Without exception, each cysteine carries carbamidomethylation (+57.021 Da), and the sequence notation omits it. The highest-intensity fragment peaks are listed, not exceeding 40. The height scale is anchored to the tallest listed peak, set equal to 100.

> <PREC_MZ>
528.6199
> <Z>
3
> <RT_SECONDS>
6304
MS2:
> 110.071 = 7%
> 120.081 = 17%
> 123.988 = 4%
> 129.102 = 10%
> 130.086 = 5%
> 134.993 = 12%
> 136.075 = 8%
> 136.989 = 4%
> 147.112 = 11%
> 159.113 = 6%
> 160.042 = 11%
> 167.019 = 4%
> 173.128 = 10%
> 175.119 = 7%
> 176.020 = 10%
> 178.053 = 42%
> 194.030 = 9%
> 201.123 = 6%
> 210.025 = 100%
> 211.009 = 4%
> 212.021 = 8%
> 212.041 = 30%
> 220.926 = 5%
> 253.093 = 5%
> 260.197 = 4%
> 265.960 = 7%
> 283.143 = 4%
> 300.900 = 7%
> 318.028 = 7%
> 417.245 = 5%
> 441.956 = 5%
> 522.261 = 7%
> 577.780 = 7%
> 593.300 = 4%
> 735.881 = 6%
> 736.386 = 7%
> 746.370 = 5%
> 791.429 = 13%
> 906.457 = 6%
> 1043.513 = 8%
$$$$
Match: LSVLQHDPDTFALK
Chance of being right: 99%
Modified residues: none | Chemical formula: C72H114N18O22 | Matched intensity: 28% | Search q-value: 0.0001 | Source protein: Cleavage and polyadenylation specificity factor subunit 1 (Cpsf160, Q9V726)
Labelled peaks: 147.112 -> y1; 260.197 -> y2; 791.429 -> y7; 906.457 -> y8; 1043.513 -> y9; 522.261 -> y9^2; 735.881 -> y13^2; 201.123 -> b2; 129.102 -> y1-H2O; 130.086 -> y1-NH3; 577.780 -> y10-NH3^2; 173.128 -> a2; 110.071 -> immonium H; 120.081 -> immonium F; 736.386 -> y13^2 isotope

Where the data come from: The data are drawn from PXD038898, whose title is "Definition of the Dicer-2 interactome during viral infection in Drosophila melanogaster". Sampled organism(s): Drosophila melanogaster. Experimental condition: material: whole adult flies; extract: anti-GFP immunoprecipitate. Proteolysis: trypsin. Acquisition was done on Q Exactive.